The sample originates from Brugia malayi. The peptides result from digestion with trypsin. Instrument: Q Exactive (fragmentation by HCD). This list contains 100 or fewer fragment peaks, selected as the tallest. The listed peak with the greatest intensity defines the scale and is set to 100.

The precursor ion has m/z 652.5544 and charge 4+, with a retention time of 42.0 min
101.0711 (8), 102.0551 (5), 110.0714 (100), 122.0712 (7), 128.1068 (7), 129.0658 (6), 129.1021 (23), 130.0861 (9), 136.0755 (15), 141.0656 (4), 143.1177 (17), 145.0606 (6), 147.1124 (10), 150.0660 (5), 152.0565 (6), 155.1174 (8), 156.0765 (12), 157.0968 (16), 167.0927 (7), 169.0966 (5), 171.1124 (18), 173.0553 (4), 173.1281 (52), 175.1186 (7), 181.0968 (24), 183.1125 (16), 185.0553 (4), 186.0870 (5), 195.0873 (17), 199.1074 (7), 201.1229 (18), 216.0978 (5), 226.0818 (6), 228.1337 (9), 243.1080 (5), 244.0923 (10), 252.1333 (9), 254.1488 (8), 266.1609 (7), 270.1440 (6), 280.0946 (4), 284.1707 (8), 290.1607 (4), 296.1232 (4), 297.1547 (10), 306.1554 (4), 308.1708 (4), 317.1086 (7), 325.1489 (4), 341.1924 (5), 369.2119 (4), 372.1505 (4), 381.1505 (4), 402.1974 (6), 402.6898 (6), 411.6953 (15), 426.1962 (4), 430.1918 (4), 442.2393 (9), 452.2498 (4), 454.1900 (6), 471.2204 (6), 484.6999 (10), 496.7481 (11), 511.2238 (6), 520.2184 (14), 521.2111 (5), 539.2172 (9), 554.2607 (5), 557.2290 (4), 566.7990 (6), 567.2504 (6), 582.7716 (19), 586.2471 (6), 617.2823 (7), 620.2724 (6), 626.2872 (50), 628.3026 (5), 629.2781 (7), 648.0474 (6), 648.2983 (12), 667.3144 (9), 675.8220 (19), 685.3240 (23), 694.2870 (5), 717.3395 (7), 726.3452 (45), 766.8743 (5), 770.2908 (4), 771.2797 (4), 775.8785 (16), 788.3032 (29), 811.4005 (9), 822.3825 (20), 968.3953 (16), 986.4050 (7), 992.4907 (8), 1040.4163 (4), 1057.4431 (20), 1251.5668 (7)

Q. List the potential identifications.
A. VGANEDSDPTAVTVSGDGIHGGETGHK - 0.99

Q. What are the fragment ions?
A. 101.0711 internal-GA-CO, 102.0551 imm. E, 110.0714 imm. H, 129.0658 internal-GA, 129.1021 a2, 130.0861 y1-NH3, 143.1177 internal-AV-CO, 145.0606 internal-SG, 147.1124 y1, 157.0968 b2, 167.0927 internal-HG-CO, 171.1124 internal-AV, 173.0553 internal-GD, 173.1281 internal-VT-CO, 181.0968 internal-PT-H2O, 183.1125 internal-VT-H2O, 186.0870 internal-AN, 195.0873 internal-HG, 199.1074 internal-PT, 201.1229 internal-VT, 216.0978 internal-NE-CO, 226.0818 internal-NE-H2O, 228.1337 b3, 243.1080 internal-GAN, 244.0923 internal-NE, 252.1333 internal-PTA-H2O, 266.1609 y2-H2O, 270.1440 internal-PTA, 284.1707 y2, 308.1708 internal-GIH, 317.1086 internal-SGDG, 325.1489 b4-NH3, 341.1924 y3, 369.2119 internal-PTAV, 372.1505 internal-GANE, 381.1505 internal-HGGE, 402.6898 y8-H2O++, 411.6953 y8++, 442.2393 y4, 454.1900 b5-NH3, 471.2204 b5, 496.7481 y10++, 554.2607 y11++, 582.7716 y12++, 586.2471 b6, 617.2823 y13-H2O++, 626.2872 y13++, 628.3026 y6, 648.0474 precursor-H2O++++, 648.2983 precursor-NH3++++, 667.3144 y7-H2O, 675.8220 y14++, 685.3240 y7, 717.3395 y15-H2O++, 726.3452 y15++, 766.8743 y16-H2O++, 770.2908 b8-H2O, 771.2797 b8-NH3, 775.8785 y16++, 788.3032 b8, 811.4005 y17++, 822.3825 y8, 968.3953 b10-H2O, 986.4050 b10, 992.4907 y10, 1040.4163 b11-NH3, 1057.4431 b11, 1251.5668 y13

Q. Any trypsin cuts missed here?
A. Zero.

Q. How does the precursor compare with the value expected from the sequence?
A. Error +1.5 ppm vs. calculated m/z 652.5534.

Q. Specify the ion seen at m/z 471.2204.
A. The ion b5 accounts for m/z 471.2204: the first 5 residues (VGANE), charge 1+.